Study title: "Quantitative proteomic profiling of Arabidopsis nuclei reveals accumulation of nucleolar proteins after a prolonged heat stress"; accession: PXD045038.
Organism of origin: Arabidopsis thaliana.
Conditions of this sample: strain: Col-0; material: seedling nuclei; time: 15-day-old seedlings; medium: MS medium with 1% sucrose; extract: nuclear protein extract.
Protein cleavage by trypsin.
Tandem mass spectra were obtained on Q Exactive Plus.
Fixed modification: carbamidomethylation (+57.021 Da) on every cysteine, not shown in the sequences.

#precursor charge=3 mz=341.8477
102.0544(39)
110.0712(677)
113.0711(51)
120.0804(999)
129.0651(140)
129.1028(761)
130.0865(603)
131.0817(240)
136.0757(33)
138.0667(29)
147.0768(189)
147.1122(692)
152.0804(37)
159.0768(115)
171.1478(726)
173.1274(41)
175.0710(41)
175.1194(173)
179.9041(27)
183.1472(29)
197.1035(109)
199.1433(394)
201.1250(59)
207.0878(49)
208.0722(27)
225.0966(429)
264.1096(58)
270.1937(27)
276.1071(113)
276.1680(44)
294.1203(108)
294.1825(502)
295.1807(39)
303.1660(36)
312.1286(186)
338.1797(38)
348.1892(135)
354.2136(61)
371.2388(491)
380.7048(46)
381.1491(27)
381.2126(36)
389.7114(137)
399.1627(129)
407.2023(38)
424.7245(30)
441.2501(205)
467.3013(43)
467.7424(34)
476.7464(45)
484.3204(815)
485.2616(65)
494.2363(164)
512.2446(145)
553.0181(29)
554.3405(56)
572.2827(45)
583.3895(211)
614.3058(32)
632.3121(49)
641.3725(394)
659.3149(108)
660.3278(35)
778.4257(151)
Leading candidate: ASSHSLFFK (prob. 99%)
PTMs: none
Monoisotopic mass: 1022.5185 Da
Explained intensity: 62%
Backbone bonds with an ion: 8 of 8
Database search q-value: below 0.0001
Precursor neutral mass: 1022.521 Da
Order taken from the database: none
Annotated peaks:
| m/z | ion |
|---|---|
| 147.1122 | y1 |
| 294.1825 | y2 |
| 441.2501 | y3 |
| 554.3405 | y4 |
| 641.3725 | y5 |
| 778.4257 | y6 |
| 389.7114 | y6(2+) |
| 476.7464 | y8(2+) |
| 159.0768 | b2 |
| 129.1028 | y1-H2O |
| 130.0865 | y1-NH3 |
| 380.7048 | y6-H2O(2+) |
| 424.7245 | y7-NH3(2+) |
| 467.7424 | y8-H2O(2+) |
| 131.0817 | a2 |
| 147.0768 | internal-SS-CO |
| 173.1274 | internal-SL-CO |
| 175.0710 | internal-SS |
| 197.1035 | internal-SH-CO |
| 201.1250 | internal-SL |
| 207.0878 | internal-SH-H2O |
| 225.0966 | internal-SH |
| 294.1203 | internal-SSH-H2O |
| 312.1286 | internal-SSH |
| 348.1892 | internal-SLF |
| 399.1627 | internal-SSHS |
| 110.0712 | imm(H) |
| 120.0804 | imm(F) |